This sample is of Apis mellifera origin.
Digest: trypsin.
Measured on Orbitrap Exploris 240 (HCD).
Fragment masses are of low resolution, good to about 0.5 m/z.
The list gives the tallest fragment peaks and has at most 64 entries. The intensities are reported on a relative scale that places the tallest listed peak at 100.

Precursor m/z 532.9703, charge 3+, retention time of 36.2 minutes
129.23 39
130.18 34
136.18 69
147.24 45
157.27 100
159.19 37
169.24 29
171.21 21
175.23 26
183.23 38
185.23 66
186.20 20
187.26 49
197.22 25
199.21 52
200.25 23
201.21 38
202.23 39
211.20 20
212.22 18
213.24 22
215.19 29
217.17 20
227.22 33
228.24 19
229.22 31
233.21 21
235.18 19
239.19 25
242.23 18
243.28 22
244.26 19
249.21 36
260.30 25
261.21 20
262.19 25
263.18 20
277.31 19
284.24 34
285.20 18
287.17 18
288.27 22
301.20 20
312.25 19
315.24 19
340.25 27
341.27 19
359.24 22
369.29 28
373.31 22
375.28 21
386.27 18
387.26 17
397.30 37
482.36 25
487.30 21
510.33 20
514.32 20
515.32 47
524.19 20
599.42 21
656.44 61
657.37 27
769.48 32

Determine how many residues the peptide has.
It contains 15 residues.

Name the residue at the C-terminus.
Lysine, symbol K.

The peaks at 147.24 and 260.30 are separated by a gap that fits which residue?
The residue mass of leucine or isoleucine (L/I) is 113.08, which matches the gap of 113.06.

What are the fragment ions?
y1-H2O at 129.23, y1 at 147.24, a2 at 157.27, b2 at 185.23, y3^2 at 187.26, y2-H2O at 242.23, y2 at 260.30, y3 at 373.31, b4 at 386.27, b5-NH3 at 482.36, y5 at 599.42, y6 at 656.44, y6 M+1 at 657.37, y7 at 769.48

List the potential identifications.
AISNINNTIGPELIK
Conf.: 0.99

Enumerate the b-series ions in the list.
b2 and b4.

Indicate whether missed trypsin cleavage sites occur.
Zero missed sites.

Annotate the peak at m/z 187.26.
Peak at m/z 187.26, assigned y3^2: the last 3 residues (LIK), charge 2+.

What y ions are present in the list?
y1, y2, y3, y5, y6 and y7.